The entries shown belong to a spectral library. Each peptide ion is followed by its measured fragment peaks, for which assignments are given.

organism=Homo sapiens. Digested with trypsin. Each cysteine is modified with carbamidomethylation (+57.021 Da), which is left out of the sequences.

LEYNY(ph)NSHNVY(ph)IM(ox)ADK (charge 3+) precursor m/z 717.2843
243.138 (I=1) [b2]
244.140 (I=1)
389.199 (I=1)
521.246 (I=1)
525.222 (I=1) [y8^2]
593.754 (I=1) [y9^2]
637.769 (I=1)
658.262 (I=2)
669.252 (I=1)
694.291 (I=2) [y11^2]
696.953 (I=2)
711.620 (I=4)
763.271 (I=1) [b5]
836.323 (I=3) [y6]
840.836 (I=2)
945.343 (I=3) [y14-18^2]
954.881 (I=2)
1009.884 (I=1) [y15-18^2]
1018.885 (I=6) [y15^2]
1024.867 (I=1)
1049.435 (I=1) [y8]
1630.603 (I=5) [y12]
1744.645 (I=18) [y13]
1754.611 (I=2)
1843.708 (I=7) [y14-64]
1889.675 (I=7) [y14-18]
1906.714 (I=17)
1907.709 (I=61) [y14]
1909.697 (I=4)
2018.734 (I=7) [y15-18]
2037.761 (I=13)
2085.846 (I=7)
2113.815 (I=6)
2131.813 (I=13)
2131.853 (I=7)
2149.838 (I=100) [precursor]
2149.923 (I=4)
Estimated probability: 0.85
Other contenders: LEY(ph)NYNSHNVY(ph)IM(ox)ADK, probability 0.15

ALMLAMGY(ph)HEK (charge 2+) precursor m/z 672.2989
103.537 (I=2)
111.696 (I=2)
129.486 (I=3)
138.274 (I=2)
152.246 (I=2)
259.222 (I=3)
273.151 (I=24)
301.163 (I=2)
305.073 (I=3)
316.171 (I=31) [b3]
371.212 (I=13)
374.789 (I=2)
386.213 (I=12)
387.068 (I=3)
387.273 (I=17)
387.316 (I=9)
424.300 (I=11)
427.828 (I=6)
429.251 (I=16) [b4]
432.530 (I=3)
455.270 (I=19)
465.004 (I=4)
472.295 (I=22)
482.145 (I=16)
483.006 (I=2)
502.380 (I=7)
505.760 (I=3)
515.755 (I=4)
568.476 (I=2)
569.156 (I=10) [int(MGY(ph)H)]
580.738 (I=24)
581.242 (I=28)
585.172 (I=12)
632.363 (I=15)
636.776 (I=10) [y10^2]
640.208 (I=5)
641.771 (I=19)
657.250 (I=10)
688.364 (I=9) [b7]
713.259 (I=40) [y5]
713.282 (I=18)
769.238 (I=10)
817.686 (I=2)
832.188 (I=3)
844.306 (I=58) [y6]
855.285 (I=11)
880.321 (I=5)
885.370 (I=2)
899.332 (I=10)
915.343 (I=100) [y7]
915.373 (I=7)
955.717 (I=2)
978.382 (I=3)
1013.364 (I=7)
1028.417 (I=40) [y8]
1028.438 (I=14)
1029.437 (I=19)
1029.463 (I=8)
1053.952 (I=2)
1152.482 (I=2)
1159.464 (I=7) [y9]
1161.997 (I=2)
1186.777 (I=2)
1199.488 (I=7)
1317.026 (I=2)
Estimated probability: 0.99

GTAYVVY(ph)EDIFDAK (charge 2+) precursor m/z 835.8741
279.146 (I=6)
311.189 (I=5)
333.179 (I=6) [y3]
348.157 (I=4)
395.126 (I=3)
413.181 (I=6)
424.410 (I=2)
426.110 (I=7)
429.218 (I=6)
433.253 (I=7)
447.138 (I=4)
449.006 (I=2)
474.234 (I=17) [b5-18]
491.212 (I=8)
492.246 (I=8) [b5]
494.250 (I=3)
496.256 (I=2)
501.177 (I=5)
502.263 (I=6)
513.090 (I=4)
573.303 (I=5) [b6-18]
593.294 (I=4)
593.332 (I=4) [y5]
594.256 (I=5)
594.331 (I=5)
606.713 (I=6)
623.193 (I=2)
639.784 (I=9) [y10^2]
646.718 (I=7)
646.733 (I=6)
652.266 (I=5)
658.357 (I=3)
671.202 (I=5)
671.281 (I=7)
675.321 (I=3)
675.771 (I=5)
679.363 (I=4)
680.360 (I=4)
690.264 (I=5)
696.209 (I=5)
698.219 (I=6)
708.363 (I=6) [y6]
710.348 (I=4)
720.878 (I=2)
721.313 (I=12) [y11^2]
722.777 (I=5)
723.136 (I=3)
723.675 (I=3)
729.207 (I=4)
737.294 (I=10)
747.307 (I=5)
764.282 (I=4)
774.083 (I=3)
777.764 (I=8)
783.278 (I=6)
785.266 (I=4)
785.767 (I=5)
785.783 (I=21)
786.333 (I=14)
787.805 (I=11)
788.770 (I=7)
795.019 (I=2)
795.941 (I=5)
796.228 (I=7)
804.448 (I=5)
806.359 (I=4)
818.355 (I=5)
829.302 (I=5)
846.380 (I=2)
896.438 (I=6)
963.393 (I=2) [b8]
1051.334 (I=4)
1063.428 (I=2)
1072.472 (I=3)
1080.424 (I=32) [y8]
1080.461 (I=5)
1082.453 (I=3)
1083.442 (I=5)
1085.162 (I=4)
1088.417 (I=2)
1179.494 (I=35) [y9]
1180.524 (I=15)
1190.324 (I=5)
1202.362 (I=4)
1234.304 (I=5)
1277.423 (I=5)
1277.564 (I=19)
1279.608 (I=4)
1338.576 (I=2) [b11]
1390.424 (I=2)
1393.400 (I=2)
1441.649 (I=2) [y11]
1442.639 (I=3)
1444.516 (I=13)
1448.524 (I=40)
1571.553 (I=100)
1573.666 (I=16)
1652.727 (I=18)
1668.533 (I=28)
1670.725 (I=58)
Estimated probability: 0.99

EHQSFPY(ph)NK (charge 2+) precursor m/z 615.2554
250.084 (I=6)
261.160 (I=5) [y2]
305.135 (I=9)
334.106 (I=7)
342.094 (I=7)
360.147 (I=5)
377.157 (I=6) [b3-18]
391.197 (I=11)
395.167 (I=7) [b3]
395.179 (I=8)
411.677 (I=8)
432.060 (I=7)
435.187 (I=10)
445.190 (I=13)
447.163 (I=5)
455.131 (I=13)
457.116 (I=5)
464.191 (I=20) [b4-18]
472.162 (I=7)
473.148 (I=23)
473.201 (I=8) [y7-18^2]
476.214 (I=9)
482.207 (I=26) [b4]
488.153 (I=6)
497.140 (I=11)
504.194 (I=6) [y3]
508.696 (I=9)
511.251 (I=11)
550.737 (I=16) [y8^2]
551.738 (I=21)
556.795 (I=11)
557.755 (I=6)
566.214 (I=5)
566.249 (I=10)
567.786 (I=10)
568.215 (I=13)
575.198 (I=8) [int(SFPY(ph))]
577.255 (I=6)
578.261 (I=10)
584.212 (I=16) [y4-17]
589.191 (I=6)
589.222 (I=14)
593.240 (I=24)
595.850 (I=15)
597.150 (I=7)
597.247 (I=6)
597.268 (I=5)
597.684 (I=5)
601.237 (I=88) [y4]
601.310 (I=7)
603.260 (I=4)
606.268 (I=9)
606.750 (I=73) [precursor-17^2]
607.271 (I=15)
611.263 (I=13) [b5-18]
617.233 (I=6)
629.274 (I=7) [b5]
630.265 (I=10)
632.448 (I=8)
646.318 (I=6)
661.296 (I=9)
691.221 (I=6)
731.275 (I=8) [y5-17]
748.315 (I=20) [y5]
750.314 (I=8)
794.393 (I=8)
798.360 (I=5)
800.313 (I=14)
835.338 (I=38) [y6]
835.387 (I=13)
841.315 (I=7)
857.224 (I=5)
868.380 (I=19)
869.403 (I=8)
918.411 (I=8)
925.375 (I=7)
928.354 (I=7)
929.401 (I=5)
945.376 (I=68) [y7-18]
945.464 (I=6)
946.421 (I=4)
947.405 (I=7)
952.399 (I=5)
953.326 (I=6)
954.518 (I=5)
963.400 (I=4) [y7]
963.446 (I=4)
964.401 (I=13)
969.434 (I=7)
970.433 (I=7)
970.482 (I=7)
985.479 (I=7)
1037.547 (I=5)
1050.333 (I=9)
1066.370 (I=5) [b8-17]
1067.970 (I=4)
1068.357 (I=5)
1194.463 (I=68)
1229.522 (I=83)
1230.494 (I=100)
Estimated probability: 0.99

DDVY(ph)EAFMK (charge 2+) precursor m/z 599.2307
266.108 (I=6)
266.118 (I=5)
267.097 (I=5)
278.164 (I=4)
279.154 (I=5)
284.117 (I=6)
313.122 (I=4)
330.133 (I=4) [b3]
343.108 (I=5)
373.081 (I=9)
409.088 (I=4)
413.152 (I=3)
425.216 (I=3)
425.224 (I=6) [y3]
431.137 (I=4)
461.178 (I=3)
468.144 (I=6)
469.120 (I=6)
474.136 (I=4)
484.201 (I=33) [y7^2]
484.220 (I=3)
495.127 (I=5)
496.259 (I=23) [y4]
496.287 (I=3)
507.250 (I=3)
510.154 (I=3)
520.153 (I=3)
524.705 (I=3)
525.211 (I=5)
527.153 (I=8)
537.140 (I=5)
541.714 (I=7) [y8^2]
543.181 (I=4)
549.708 (I=5)
564.192 (I=4)
566.824 (I=6)
572.213 (I=4)
573.160 (I=4) [b4]
574.153 (I=5)
574.177 (I=3)
582.218 (I=4)
587.188 (I=4)
590.720 (I=4) [precursor-17^2]
591.184 (I=3) [int(Y(ph)EAF)]
592.185 (I=5)
607.294 (I=4) [y5-18]
608.268 (I=3) [y5-17]
609.237 (I=4)
615.171 (I=3)
623.173 (I=4)
624.167 (I=4)
625.294 (I=12)
625.307 (I=23) [y5]
625.322 (I=4)
626.181 (I=4)
626.301 (I=15)
643.182 (I=5)
658.202 (I=3)
662.264 (I=5)
666.193 (I=3)
668.197 (I=9)
677.273 (I=4)
684.197 (I=6) [b5-18]
690.261 (I=3)
691.206 (I=5)
703.198 (I=4)
722.223 (I=3)
738.199 (I=4)
755.225 (I=2) [b6-18]
770.359 (I=5)
773.242 (I=6) [b6]
773.387 (I=6)
777.379 (I=3)
779.404 (I=4)
789.420 (I=4)
791.360 (I=4)
804.230 (I=4)
815.288 (I=3)
821.301 (I=3)
858.343 (I=3)
868.335 (I=100) [y6]
869.367 (I=4)
878.307 (I=3)
878.319 (I=3)
885.335 (I=4)
894.480 (I=3)
914.436 (I=3)
963.378 (I=4)
967.406 (I=3) [y7]
967.415 (I=3)
968.396 (I=6)
968.414 (I=8)
977.388 (I=4)
985.371 (I=4)
1074.407 (I=4)
1082.418 (I=4) [y8]
1084.440 (I=3)
1092.408 (I=7)
1092.424 (I=6)
1093.411 (I=10)
Estimated probability: 0.99